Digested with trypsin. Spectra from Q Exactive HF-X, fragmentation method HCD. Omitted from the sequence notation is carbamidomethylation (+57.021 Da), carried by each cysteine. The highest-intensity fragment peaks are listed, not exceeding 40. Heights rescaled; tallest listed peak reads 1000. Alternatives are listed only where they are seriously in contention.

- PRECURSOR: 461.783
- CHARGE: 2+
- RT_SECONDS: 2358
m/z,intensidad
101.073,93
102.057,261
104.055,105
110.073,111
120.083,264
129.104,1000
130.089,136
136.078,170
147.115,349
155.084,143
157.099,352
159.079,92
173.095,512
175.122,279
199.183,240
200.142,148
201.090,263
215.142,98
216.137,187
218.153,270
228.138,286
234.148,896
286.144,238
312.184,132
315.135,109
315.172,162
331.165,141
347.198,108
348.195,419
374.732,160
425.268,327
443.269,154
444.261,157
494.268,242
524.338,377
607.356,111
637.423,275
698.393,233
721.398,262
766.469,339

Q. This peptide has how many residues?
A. 8 residues in total.

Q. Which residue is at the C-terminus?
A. Arginine, R.

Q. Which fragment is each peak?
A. 102.057 Imm-E; 110.073 Imm-H; 129.104 a2+; 157.099 b2+; 175.122 y1+; 286.144 b3+; 312.184 y2+; 374.732 y6-H2O++; 425.268 y3+; 524.338 y4+; 637.423 y5+; 766.469 y6+

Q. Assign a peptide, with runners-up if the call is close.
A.
1. GVELVLHR - very strong